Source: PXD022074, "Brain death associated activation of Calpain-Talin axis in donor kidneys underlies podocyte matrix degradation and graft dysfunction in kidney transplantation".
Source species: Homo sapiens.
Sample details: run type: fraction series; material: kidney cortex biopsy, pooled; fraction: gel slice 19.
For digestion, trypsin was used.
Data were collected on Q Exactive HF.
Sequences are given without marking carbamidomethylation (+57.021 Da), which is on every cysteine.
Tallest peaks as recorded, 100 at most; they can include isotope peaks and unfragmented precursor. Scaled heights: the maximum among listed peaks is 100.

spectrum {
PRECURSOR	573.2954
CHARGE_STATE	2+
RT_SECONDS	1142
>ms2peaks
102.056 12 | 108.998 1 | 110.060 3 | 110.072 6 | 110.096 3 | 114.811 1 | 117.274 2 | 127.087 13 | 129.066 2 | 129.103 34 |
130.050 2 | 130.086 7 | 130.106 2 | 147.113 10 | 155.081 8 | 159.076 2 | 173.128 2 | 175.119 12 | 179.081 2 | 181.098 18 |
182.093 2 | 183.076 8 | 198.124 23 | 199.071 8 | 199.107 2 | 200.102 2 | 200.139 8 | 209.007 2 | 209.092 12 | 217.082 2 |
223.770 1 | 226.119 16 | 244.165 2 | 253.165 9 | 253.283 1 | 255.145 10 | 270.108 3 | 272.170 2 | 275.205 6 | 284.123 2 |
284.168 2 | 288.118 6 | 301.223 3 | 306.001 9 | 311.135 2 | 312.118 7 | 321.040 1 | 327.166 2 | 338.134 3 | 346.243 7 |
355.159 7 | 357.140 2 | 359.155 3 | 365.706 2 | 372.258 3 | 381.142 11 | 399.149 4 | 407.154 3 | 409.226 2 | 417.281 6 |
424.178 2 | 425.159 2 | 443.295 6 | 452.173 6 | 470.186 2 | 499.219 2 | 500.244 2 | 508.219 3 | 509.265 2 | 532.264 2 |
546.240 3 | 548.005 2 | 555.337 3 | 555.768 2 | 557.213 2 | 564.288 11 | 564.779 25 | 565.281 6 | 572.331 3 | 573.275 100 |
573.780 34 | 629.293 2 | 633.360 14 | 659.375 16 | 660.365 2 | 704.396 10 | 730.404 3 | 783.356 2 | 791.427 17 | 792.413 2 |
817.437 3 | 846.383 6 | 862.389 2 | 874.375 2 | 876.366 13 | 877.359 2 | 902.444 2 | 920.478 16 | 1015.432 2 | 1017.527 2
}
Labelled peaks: y1 (147.11); y2 (275.21); y3 (346.24); y4 (417.28); y6 (633.36); y7 (704.40); y8 (791.43); y9 (920.48); b1 (155.08); b2 (226.12); b3 (355.16); b10++ (500.24); y1-H2O (129.10); y1-NH3 (130.09); y9-H2O (902.44); b2-NH3 (209.09); b3-NH3 (338.13); b4-H2O (424.18); b4-NH3 (425.16); a1 (127.09); a2 (198.12); a3 (327.17); prec-H2O++ (564.29); prec-NH3++ (564.78); int. SA (159.08); int. ES-H2O (199.07); int. AK (200.14); int. ES (217.08); int. AES-H2O (270.11); int. AES (288.12); int. AESA (359.16); E immonium (102.06); y1-H2O M+1 (130.11); prec-NH3++ M+1 (565.28)
Candidate sequences:
1. [Delta:H(2)C(2)]-QAESASEAAKK: 50%